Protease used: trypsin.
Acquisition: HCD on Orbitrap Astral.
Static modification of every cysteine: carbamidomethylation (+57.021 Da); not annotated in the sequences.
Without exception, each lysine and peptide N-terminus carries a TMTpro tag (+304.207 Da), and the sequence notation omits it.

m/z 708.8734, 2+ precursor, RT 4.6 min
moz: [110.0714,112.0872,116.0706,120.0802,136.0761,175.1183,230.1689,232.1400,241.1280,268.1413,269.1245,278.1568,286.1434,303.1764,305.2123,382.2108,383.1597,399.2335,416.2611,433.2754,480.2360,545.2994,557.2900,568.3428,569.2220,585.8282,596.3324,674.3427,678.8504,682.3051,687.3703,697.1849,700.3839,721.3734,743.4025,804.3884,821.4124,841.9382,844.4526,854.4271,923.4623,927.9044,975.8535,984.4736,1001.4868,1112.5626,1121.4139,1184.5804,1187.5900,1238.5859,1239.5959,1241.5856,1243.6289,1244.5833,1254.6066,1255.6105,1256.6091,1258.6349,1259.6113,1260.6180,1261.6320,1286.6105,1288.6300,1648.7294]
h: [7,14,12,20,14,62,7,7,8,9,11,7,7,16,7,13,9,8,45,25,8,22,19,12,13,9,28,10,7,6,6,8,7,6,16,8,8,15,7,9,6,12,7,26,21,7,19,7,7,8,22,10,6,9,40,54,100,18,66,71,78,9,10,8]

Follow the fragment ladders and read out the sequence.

A precursor at m/z 708.8734 with charge 2+ means a neutral mass of 1415.732 Da.

From a start of water plus a proton (19.018), the y ions read from the C-terminal end:
y1 175.1183: +156.1005 = R
y2 303.1764: +128.0581 = Q
y3 416.2611: +113.0847 = L/I
y4 545.2994: +129.0383 = E
y5 674.3427: +129.0433 = E
y6 821.4124: +147.0697 = F
y7 984.4736: +163.0612 = Y
Step from the final y ion to the whole peptide (MH+): 432.27 = Q with the terminal +304.21

b ladder from the N-terminus, baseline proton = 1.007:
b1 433.2754: +432.2681 = Q with the terminal +304.21
b2 596.3324: +163.0570 = Y
b3 743.4025: +147.0701 = F
b5 1001.4868: +258.0843 = a gap consistent with E + E
Whole peptide (MH+, less water) minus the last b ion: 397.24 = unidentified residues

We match the spectrum to QYFEEIQR, calculated mass 1415.737 Da. Telling L from I takes more than these masses.

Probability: 99%
Annotated peaks: {"112.0872": "immonium R-17", "120.0802": "immonium F", "136.0761": "immonium Y", "175.1183": "y1", "303.1764": "y2", "305.2123": "cleaved tag", "399.2335": "y3-17", "416.2611": "y3", "433.2754": "b1", "545.2994": "y4", "568.3428": "a2", "569.2220": "int. YFEE", "596.3324": "b2", "674.3427": "y5", "743.4025": "b3", "804.3884": "y6-17", "821.4124": "y6", "854.4271": "b4-18", "984.4736": "y7", "1001.4868": "b5"}